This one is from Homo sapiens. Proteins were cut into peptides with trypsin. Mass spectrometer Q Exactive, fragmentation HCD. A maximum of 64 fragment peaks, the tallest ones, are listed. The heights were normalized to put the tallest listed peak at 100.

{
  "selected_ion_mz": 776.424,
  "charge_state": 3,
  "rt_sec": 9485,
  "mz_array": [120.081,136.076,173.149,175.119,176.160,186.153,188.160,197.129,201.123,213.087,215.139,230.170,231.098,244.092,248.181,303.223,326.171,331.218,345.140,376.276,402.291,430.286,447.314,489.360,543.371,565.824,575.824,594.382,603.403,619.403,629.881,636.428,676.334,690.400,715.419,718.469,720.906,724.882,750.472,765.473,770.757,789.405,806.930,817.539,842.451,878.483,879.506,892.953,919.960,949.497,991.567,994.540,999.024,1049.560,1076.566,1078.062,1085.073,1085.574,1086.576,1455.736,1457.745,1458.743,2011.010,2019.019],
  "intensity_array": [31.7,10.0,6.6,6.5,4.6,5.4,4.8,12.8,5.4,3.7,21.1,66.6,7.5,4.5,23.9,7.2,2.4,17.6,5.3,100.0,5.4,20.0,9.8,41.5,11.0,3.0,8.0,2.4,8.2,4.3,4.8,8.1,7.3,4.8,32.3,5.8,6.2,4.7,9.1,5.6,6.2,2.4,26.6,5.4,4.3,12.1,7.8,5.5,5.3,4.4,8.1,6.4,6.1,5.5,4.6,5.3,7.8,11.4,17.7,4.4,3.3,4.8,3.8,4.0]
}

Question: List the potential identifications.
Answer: [+229.1629]-TVIGDYLGERDEFNIK[+229.1629] (high)

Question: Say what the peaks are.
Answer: {"376.276": "y1", "230.170": "tag ion", "489.360": "y2", "715.419": "b5", "120.081": "imm F", "806.930": "y11++", "430.286": "b2", "331.218": "b1", "878.483": "b6", "543.371": "b3", "136.076": "imm Y", "750.472": "y4", "603.403": "y3", "991.567": "b7", "575.824": "y7++", "879.506": "y5", "303.223": "a1", "994.540": "y6", "770.757": "prec-NH3+++", "999.024": "y15++", "892.953": "y13++", "402.291": "a2", "919.960": "b14++", "724.882": "b11++", "949.497": "y14++", "789.405": "b12++"}